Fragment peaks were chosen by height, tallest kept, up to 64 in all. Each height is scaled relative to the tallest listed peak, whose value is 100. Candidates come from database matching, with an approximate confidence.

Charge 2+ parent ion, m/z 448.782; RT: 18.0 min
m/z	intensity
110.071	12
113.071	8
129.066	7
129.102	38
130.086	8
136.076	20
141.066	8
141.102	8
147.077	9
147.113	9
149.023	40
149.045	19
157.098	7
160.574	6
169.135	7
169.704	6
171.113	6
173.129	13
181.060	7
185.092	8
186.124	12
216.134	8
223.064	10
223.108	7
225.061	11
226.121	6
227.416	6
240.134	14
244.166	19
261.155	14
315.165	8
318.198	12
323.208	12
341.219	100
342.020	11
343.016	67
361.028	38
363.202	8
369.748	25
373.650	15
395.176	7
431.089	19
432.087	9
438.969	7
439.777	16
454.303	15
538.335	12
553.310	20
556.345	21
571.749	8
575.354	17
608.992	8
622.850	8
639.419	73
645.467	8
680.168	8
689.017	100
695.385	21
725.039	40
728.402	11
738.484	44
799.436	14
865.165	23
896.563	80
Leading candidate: GTVGKLPPK
Estimated probability: 99%
Other candidates: nothing close
Modifications: none; Formula: C41H73N11O11; Bonds covered: 7 of 8; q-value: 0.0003; Protein match: Kanadaptin (SLC4A1AP, Q9BWU0); Protein's organism: Homo sapiens; Measured neutral mass: 895.549 Da; Residues the ladder does not order: G1-T2
Marked peaks:
110.071	12	none
113.071	8	none
129.066	7	none
129.102	38	y1-H2O
130.086	8	y1-NH3
136.076	20	none
141.066	8	b2-H2O
141.102	8	none
147.077	9	none
147.113	9	y1
149.023	40	none
149.045	19	none
157.098	7	none
160.574	6	none
169.135	7	none
169.704	6	none
171.113	6	none
173.129	13	none
181.060	7	none
185.092	8	none
186.124	12	none
216.134	8	none
223.064	10	none
223.108	7	none
225.061	11	none
226.121	6	none
227.416	6	none
240.134	14	b3-H2O
244.166	19	y2
261.155	14	none
315.165	8	b4
318.198	12	b7-H2O^2
323.208	12	y3-H2O
341.219	100	y3
342.020	11	none
343.016	67	none
361.028	38	none
363.202	8	none
369.748	25	y7^2
373.650	15	none
395.176	7	none
431.089	19	none
432.087	9	none
438.969	7	none
439.777	16	precursor-H2O^2
454.303	15	y4
538.335	12	b6-H2O
553.310	20	none
556.345	21	b6
571.749	8	none
575.354	17	none
608.992	8	none
622.850	8	none
639.419	73	y6
645.467	8	none
680.168	8	none
689.017	100	none
695.385	21	none
725.039	40	none
728.402	11	none
738.484	44	y7
799.436	14	none
865.165	23	none
896.563	80	none

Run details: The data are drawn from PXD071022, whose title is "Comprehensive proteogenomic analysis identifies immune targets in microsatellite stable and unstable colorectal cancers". Sample source (organism): Homo sapiens. Protease: none. These spectra were measured on Orbitrap Ascend.